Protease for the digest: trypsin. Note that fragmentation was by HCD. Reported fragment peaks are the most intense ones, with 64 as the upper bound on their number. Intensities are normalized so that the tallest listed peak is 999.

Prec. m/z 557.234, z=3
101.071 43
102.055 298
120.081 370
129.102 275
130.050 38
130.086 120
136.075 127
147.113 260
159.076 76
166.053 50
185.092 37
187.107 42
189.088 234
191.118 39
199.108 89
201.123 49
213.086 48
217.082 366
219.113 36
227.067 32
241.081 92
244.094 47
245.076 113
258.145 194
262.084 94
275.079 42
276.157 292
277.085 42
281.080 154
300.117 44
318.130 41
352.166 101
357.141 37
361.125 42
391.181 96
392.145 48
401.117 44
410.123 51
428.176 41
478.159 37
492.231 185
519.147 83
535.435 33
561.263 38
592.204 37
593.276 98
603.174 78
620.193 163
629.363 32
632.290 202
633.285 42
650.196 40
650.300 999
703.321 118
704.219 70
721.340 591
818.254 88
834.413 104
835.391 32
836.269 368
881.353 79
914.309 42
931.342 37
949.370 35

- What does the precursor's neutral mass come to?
  The expression (m/z − 1.00728) × 3 evaluates to 1668.680 Da.

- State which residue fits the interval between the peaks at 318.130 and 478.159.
  The gap equals 160.029 and corresponds to cysteine (C) with carbamidomethylation, which has a residue mass of 160.031.

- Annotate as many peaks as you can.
  147.113 -> y1 +K, 276.157 -> y2 +E, 391.181 -> y3 +D, 492.231 -> y4 +T, 593.276 -> y5 +T, 650.300 -> y6 +G, 721.340 -> y7 +A, 834.413 -> y8 +L, 217.082 -> b2 +SE, 318.130 -> b3 +T, 478.159 -> b4 +C[Carbamidomethyl], 592.204 -> b5 +N, 836.269 -> b7 +ED, 949.370 -> b8 +L, 129.102 -> y1-H2O, 130.086 -> y1-NH3, 258.145 -> y2-H2O, 632.290 -> y6-H2O, 703.321 -> y7-H2O, 352.166 -> y7-H2O^2, 300.117 -> b3-H2O, 704.219 -> b6-NH3, 818.254 -> b7-H2O, 931.342 -> b8-H2O, 189.088 -> a2, 159.076 -> internal GT, 227.067 -> internal ED-H2O, 244.094 -> internal NE, 245.076 -> internal ED, 262.084 -> internal TC[Carbamidomethyl], 275.079 -> internal C[Carbamidomethyl]N, 519.147 -> internal C[Carbamidomethyl]NED, 102.055 -> immonium E

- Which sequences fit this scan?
  1. SETC[Carbamidomethyl]NEDLAGTTDEK	firm, 99%

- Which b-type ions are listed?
  b2, b3, b4, b5, b7 and b8.

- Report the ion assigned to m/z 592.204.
  Peak m/z 592.204 -> b5: the first 5 residues (SETCN), charge 1+.